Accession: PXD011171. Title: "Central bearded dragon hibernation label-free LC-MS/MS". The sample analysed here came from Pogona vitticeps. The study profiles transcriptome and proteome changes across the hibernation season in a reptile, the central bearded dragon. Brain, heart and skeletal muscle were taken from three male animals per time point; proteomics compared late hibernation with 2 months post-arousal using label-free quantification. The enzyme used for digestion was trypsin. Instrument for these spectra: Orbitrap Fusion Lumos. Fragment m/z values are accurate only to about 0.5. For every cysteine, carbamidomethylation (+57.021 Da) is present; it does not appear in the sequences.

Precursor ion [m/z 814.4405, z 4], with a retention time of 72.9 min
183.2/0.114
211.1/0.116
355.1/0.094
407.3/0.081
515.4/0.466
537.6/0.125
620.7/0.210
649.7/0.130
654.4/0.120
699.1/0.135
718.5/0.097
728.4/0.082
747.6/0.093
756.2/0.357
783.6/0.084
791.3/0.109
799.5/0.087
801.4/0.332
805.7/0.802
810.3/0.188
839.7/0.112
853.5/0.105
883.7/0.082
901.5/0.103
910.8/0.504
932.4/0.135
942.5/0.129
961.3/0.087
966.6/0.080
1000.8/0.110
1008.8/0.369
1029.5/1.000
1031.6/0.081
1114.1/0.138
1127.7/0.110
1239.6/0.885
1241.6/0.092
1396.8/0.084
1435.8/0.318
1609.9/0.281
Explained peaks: 211.1: y4²⁺, 654.4: y6, 801.4: y7, 932.4: y8, 1029.5: y9, 515.4: y9²⁺, 1239.6: y11, 1435.8: y13, 718.5: y13²⁺, 728.4: b6, 942.5: b8, 1127.7: b10, 649.7: b12²⁺, 1396.8: b13, 699.1: b13²⁺, 756.2: b14²⁺, 1609.9: b15, 805.7: b15²⁺, 537.6: b15³⁺, 910.8: b17²⁺, 1008.8: b19²⁺, 901.5: b17-H2O²⁺, 620.7: y11²⁺ or b11²⁺, 810.3: parent-H2O⁴⁺
Rank 1: KYSHLVDVGQIGVNVPIPVPLPMFSFTGSR
Probability: 99%
Calculated mass: 3253.7322 Da
Error: +0.2 ppm
Matched intensity: 82%
Bonds covered: 14 of 29
Precursor neutral mass: 3253.733 Da